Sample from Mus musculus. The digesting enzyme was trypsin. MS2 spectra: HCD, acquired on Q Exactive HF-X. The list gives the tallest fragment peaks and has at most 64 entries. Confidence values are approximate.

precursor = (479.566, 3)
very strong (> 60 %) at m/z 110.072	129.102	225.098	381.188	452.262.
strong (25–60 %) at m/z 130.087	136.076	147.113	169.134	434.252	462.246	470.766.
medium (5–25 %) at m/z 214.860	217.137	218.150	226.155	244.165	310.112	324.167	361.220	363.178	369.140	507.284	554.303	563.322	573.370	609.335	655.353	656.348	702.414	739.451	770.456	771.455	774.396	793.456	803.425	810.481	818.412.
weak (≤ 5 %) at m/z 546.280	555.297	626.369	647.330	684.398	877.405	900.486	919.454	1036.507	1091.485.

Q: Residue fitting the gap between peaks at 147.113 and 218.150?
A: Taking the difference yields 71.037, in agreement with alanine (A), residue mass 71.037.

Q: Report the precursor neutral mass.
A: Subtract 1.00728 from the m/z and multiply the result by 3: 1435.676 Da.

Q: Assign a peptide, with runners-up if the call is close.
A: LMTGDTYTAHAGAK (0.99)

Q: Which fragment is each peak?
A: [(147.113, "y1 +K"), (218.150, "y2 +A"), (554.303, "y6"), (655.353, "y7 +T"), (818.412, "y8 +Y"), (919.454, "y9 +T"), (1091.485, "b10"), (129.102, "y1-H2O"), (130.087, "y1-NH3"), (217.137, "a2"), (381.188, "int. TAHA"), (110.072, "Imm-H"), (136.076, "Imm-Y")]